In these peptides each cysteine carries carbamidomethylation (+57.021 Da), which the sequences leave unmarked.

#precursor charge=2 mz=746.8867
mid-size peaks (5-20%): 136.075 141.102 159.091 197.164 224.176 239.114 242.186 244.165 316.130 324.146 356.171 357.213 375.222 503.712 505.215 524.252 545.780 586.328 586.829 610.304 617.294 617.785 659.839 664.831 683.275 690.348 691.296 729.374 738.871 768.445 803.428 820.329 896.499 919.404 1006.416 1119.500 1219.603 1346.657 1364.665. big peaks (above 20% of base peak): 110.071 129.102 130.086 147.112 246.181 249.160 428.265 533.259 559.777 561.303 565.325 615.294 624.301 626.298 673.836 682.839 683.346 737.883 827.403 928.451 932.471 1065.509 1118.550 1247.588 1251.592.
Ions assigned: 147.112 (y1), 246.181 (y2), 375.222 (y3), 561.303 (y4), 690.348 (y5), 827.403 (y6), 928.451 (y7), 1065.509 (y8), 533.259 (y8++), 1251.592 (y9), 626.298 (y9++), 1364.665 (y10), 682.839 (y10++), 242.186 (b2), 428.265 (b3), 565.325 (b4), 803.428 (b6), 932.471 (b7), 1118.550 (b8), 559.777 (b8++), 1247.588 (b9), 624.301 (b9++), 1346.657 (b10), 673.836 (b10++), 129.102 (y1-H2O), 130.086 (y1-NH3), 357.213 (y3-H2O), 524.252 (y8-H2O++), 617.294 (y9-H2O++), 617.785 (y9-NH3++), 224.176 (b2-H2O), 615.294 (b9-H2O++), 664.831 (b10-H2O++), 1219.603 (a9), 737.883 (p-H2O++), 239.114 (internal-HT), 316.130 (internal-EW), 324.146 (internal-WH), 505.215 (internal-HTHE), 110.071 (immonium H), 159.091 (immonium W), 683.346 (y10++ isotope)
Best hit: KLWHTHEWEVK, probability 99%
Modified residues: none
Calculated monoisotopic mass: 1491.7623 Da
Error: -2.3 ppm
Explained intensity: 83%
Measured neutral mass: 1491.759 Da
Order taken from the database: none

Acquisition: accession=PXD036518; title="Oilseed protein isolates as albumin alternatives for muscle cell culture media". Recorded for this sample: organism: Brassica napus; material: rapeseed protein isolate; extract: alkaline extraction, acid precipitation, soluble at pH 7.2, ultrafiltration 3 kDa. Protein digestion was performed with trypsin. Instrument: Orbitrap Exploris 480 (fragmentation by HCD).